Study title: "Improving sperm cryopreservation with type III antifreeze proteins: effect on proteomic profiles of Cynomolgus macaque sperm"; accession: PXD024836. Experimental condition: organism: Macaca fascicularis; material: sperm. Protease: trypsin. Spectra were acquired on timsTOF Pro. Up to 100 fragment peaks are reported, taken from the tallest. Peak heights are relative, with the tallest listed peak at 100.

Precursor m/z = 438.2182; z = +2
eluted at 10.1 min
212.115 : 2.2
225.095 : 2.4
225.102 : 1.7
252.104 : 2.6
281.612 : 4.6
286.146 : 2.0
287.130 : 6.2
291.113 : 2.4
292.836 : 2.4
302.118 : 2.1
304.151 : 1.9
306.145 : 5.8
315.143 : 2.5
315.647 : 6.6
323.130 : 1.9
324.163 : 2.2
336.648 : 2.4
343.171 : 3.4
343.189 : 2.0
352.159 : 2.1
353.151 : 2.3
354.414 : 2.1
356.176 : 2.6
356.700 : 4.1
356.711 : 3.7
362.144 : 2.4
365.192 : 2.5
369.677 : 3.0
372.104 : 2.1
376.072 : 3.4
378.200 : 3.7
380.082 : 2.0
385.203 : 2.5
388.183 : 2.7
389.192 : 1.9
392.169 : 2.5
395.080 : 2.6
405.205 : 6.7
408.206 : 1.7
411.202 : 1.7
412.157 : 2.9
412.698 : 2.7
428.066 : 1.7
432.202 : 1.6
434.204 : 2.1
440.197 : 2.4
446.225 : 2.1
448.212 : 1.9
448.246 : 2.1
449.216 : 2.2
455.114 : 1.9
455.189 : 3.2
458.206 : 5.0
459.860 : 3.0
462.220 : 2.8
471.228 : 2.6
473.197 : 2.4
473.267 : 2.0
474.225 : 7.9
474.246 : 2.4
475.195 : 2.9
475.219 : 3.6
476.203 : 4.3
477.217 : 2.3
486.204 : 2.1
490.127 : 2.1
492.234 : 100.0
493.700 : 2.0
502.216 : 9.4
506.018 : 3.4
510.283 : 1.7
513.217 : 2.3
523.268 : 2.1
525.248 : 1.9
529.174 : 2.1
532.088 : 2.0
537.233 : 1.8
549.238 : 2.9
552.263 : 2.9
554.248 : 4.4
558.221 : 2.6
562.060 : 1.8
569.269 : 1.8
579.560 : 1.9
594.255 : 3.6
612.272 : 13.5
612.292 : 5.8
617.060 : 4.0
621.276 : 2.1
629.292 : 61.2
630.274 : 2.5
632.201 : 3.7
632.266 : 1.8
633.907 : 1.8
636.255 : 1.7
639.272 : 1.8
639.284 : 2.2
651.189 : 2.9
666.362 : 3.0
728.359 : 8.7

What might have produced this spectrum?
FVHSTER
ID confidence: high, 95%

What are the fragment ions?
405.205: y(3)+ | 492.234: y(4)+ | 629.292: y(5)+ | 728.359: y(6)+ | 471.228: b(4)+ | 286.146: y(2)-H2O+ | 287.130: y(2)-NH3+ | 474.225: y(4)-H2O+ | 612.272: y(5)-NH3+ | 306.145: y(5)-H2O++ | 225.095: int. HS | 324.163: int. VHS

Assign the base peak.
It is y(4)+ at m/z 492.234: the last 4 residues (STER), charge 1+.

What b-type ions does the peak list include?
b4.

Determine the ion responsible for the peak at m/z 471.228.
At m/z 471.228: b(4)+, corresponding to the first 4 residues (FVHS), charge 1+.

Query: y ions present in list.
y3, y4, y5 and y6.